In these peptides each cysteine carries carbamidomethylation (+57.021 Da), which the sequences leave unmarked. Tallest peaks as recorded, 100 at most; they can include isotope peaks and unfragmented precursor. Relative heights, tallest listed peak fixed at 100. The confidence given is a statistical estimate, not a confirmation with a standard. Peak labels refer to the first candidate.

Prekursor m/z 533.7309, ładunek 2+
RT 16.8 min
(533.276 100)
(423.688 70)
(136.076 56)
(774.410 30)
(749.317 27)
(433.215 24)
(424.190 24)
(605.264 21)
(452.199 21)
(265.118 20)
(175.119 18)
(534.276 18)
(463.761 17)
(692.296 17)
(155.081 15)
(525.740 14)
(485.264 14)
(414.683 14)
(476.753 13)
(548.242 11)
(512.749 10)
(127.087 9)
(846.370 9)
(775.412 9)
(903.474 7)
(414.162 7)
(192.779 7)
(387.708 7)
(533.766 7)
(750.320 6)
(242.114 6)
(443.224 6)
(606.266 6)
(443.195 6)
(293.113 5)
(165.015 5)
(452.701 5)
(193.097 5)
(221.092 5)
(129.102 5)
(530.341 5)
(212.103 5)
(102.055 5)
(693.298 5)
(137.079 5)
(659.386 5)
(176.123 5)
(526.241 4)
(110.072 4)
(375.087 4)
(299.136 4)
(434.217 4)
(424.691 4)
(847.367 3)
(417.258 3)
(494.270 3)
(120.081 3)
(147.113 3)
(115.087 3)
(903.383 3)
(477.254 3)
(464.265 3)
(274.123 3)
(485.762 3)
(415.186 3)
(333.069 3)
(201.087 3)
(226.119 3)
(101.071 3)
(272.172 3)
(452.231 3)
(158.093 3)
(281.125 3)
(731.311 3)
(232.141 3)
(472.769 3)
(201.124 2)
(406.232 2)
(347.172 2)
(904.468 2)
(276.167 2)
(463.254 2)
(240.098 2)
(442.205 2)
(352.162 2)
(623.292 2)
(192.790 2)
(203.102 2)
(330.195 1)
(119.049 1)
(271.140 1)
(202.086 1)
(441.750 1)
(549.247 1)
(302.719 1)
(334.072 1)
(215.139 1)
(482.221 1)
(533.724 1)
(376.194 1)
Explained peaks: 175.119 [y1] | 232.141 [y2] | 376.194 [y4] | 433.215 [y5] | 548.242 [y6] | 605.264 [y7] | 692.296 [y8] | 749.317 [y9] | 846.370 [y10] | 423.688 [y10++] | 903.383 [y11] | 452.199 [y11++] | 221.092 [b2] | 158.093 [y1-NH3] | 731.311 [y9-H2O] | 414.683 [y10-H2O++] | 443.195 [y11-H2O++] | 193.097 [a2] | 127.087 [int. GP-CO] | 155.081 [int. GP] | 212.103 [int. GPG] | 242.114 [int. PGS] | 299.136 [int. GPGS] | 414.162 [int. PGSGD] | 136.076 [immonium Y] | 137.079 [immonium Y isotope] | 176.123 [y1 isotope] | 415.186 [y10-H2O++ isotope] | 424.190 [y10++ isotope] | 424.691 [y10++ 2nd isotope] | 434.217 [y5 isotope] | 452.701 [y11++ isotope] | 549.247 [y6 isotope] | 606.266 [y7 isotope] | 693.298 [y8 isotope] | 750.320 [y9 isotope] | 847.367 [y10 isotope]
Hits: {"YGPGSGDGGSGR": "confident"}
Mods: none
Precursor mass error: -0.3 ppm
Share of listed intensity explained: 51%
From protein: Keratin, type I cytoskeletal 24 (KRT24, Q2M2I5)
Residues: 179-190
Neutral mass: 1065.447 Da
Residues whose order the peaks leave open: G9-S10

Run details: Species of origin: Homo sapiens. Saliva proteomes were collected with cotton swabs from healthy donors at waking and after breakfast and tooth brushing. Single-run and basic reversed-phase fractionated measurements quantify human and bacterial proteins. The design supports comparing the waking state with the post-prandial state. Experimental condition: material: saliva; clinical group: healthy; fraction: 7. Enzyme used for proteolysis: trypsin. Note that fragmentation was by HCD.